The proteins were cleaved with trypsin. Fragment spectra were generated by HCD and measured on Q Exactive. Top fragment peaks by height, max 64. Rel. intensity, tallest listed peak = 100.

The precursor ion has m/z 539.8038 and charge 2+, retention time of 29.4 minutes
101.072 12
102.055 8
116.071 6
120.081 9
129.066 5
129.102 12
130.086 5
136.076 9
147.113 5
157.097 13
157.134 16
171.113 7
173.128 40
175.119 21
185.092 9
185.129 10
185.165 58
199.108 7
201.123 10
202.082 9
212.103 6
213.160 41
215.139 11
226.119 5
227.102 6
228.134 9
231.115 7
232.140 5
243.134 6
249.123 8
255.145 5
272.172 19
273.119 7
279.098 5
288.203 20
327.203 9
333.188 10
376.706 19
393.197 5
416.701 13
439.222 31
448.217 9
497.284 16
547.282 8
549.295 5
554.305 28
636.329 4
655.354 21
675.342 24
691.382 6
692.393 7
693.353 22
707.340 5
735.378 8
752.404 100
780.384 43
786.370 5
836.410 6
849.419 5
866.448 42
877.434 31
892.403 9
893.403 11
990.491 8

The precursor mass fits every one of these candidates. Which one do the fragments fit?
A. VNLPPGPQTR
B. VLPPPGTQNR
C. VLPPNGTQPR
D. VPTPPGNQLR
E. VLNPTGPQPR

It is E, VLNPTGPQPR.

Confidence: 99%
Fragment matches: 752.404 y7 | 185.165 a2 | 866.448 y8 | 213.160 b2 | 554.305 y5 | 655.354 y6 | 175.119 y1 | 376.706 y7^2+ | 272.172 y2 | 497.284 y4 | 101.072 Imm-Q | 228.134 internal LN | 327.203 b3 | 735.378 y7-NH3 | 171.113 internal PT-CO | 199.108 internal PT | 212.103 internal NP | 255.145 y2-NH3 | 849.419 y8-NH3 | 226.119 internal PQ